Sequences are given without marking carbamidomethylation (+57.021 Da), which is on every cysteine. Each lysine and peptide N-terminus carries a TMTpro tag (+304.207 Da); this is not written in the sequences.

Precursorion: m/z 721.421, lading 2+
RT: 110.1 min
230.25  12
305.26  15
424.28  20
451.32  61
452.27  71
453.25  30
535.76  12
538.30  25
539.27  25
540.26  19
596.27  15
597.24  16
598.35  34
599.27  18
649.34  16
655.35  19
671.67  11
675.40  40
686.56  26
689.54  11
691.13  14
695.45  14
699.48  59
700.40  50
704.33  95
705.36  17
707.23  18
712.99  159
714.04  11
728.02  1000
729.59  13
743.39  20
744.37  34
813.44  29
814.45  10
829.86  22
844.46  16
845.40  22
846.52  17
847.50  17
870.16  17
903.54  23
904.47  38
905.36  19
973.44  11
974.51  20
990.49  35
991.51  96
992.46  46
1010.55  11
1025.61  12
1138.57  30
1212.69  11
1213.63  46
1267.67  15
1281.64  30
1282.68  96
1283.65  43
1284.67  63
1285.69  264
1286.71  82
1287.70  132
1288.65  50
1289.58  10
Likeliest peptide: FSGFTFK (secure)
Modified residues: only the fixed ones
Elemental formula: C58[13C]14H106N10[15N]4O16
Intensity explained: 16%
Measured neutral mass: 1440.827 Da
Assignments: y1 = 451.32 | b1 = 452.27 | b2 = 539.27 | y2 = 598.35 | y2 M+1 = 599.27 | y3 = 699.48 | b4 = 743.39 | b5 = 844.46 | y5 = 903.54 | b6-NH3 = 974.51 | y6 = 990.49 | b6 = 991.51 | b6 M+1 = 992.46

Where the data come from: This sample is of Homo sapiens origin. Experimental condition: strain: HEK293; material: streptavidin pulldown of cell lysate; extract: biotinylated proteins (BASU proximity labelling, streptavidin enrichment); mixed conditions: ZIKV sfRNA-BoxB or control RNA motif, Zika virus or mock infection. enzyme=trypsin. How were the spectra acquired? On Q Exactive HF, using CID. Expect fragment mass errors of up to 0.5 m/z.